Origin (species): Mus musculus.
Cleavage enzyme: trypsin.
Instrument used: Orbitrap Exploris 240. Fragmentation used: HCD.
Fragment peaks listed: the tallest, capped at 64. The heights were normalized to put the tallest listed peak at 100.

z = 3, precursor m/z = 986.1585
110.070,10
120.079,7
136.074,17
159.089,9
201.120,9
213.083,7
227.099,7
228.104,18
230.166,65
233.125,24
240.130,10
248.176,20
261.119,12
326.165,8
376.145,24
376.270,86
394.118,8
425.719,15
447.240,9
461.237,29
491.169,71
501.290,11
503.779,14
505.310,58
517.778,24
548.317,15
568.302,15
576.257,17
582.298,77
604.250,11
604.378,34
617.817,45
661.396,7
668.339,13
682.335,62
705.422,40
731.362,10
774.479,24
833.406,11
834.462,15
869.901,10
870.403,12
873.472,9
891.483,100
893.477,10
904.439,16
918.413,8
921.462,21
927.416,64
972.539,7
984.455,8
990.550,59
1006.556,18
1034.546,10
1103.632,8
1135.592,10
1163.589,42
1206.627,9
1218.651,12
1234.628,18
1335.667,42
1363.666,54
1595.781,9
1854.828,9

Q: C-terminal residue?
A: Lysine, K.

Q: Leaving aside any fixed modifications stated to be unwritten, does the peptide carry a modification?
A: Yes, namely a TMT 6/10/11-plex tag on the N-terminus and a TMT 6/10/11-plex tag on K22.

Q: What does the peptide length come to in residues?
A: Its length is 22 residues.

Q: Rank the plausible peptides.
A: (tmt)-RDFMAALEAEPYDDIVGETVEK(tmt)
Assignment confidence: 99%

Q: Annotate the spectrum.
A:
891.483	y(6)
376.270	y(1)
582.298	b(8) 2+
491.169	int PYDD
230.166	cleaved tag
927.416	b(14) 2+
682.335	b(10) 2+
990.550	y(7)
505.310	y(2)
1363.666	b(10)
617.817	b(9) 2+
1335.667	a(10)
1163.589	b(8)
705.422	y(4)
604.378	y(3)
461.237	b(6) 2+
233.125	int PY-CO
517.778	b(7) 2+
376.145	int PYD
921.462	b(6)
1234.628	b(9)
1006.556	a(7)
136.074	imm(Y)
904.439	b(6)-NH3
834.462	y(5)
425.719	b(5) 2+
870.403	b(13) 2+ iso1
1218.651	y(9)
261.119	int PY
833.406	b(5)-NH3
501.290	b(2)
604.250	int PYDDI
893.477	a(6)
869.901	b(13) 2+
1034.546	b(7)
1135.592	a(8)
873.472	y(6)-H2O
201.120	int TV
1206.627	a(9)
918.413	b(14)-H2O 2+
1103.632	y(8)
394.118	int YDD
227.099	int EP
972.539	y(7)-H2O
120.079	imm(F)

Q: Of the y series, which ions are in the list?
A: y1, y2, y3, y4, y5, y6, y7, y8 and y9.

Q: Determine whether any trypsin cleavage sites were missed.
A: The enzyme failed to cut after R1, giving a count of 1.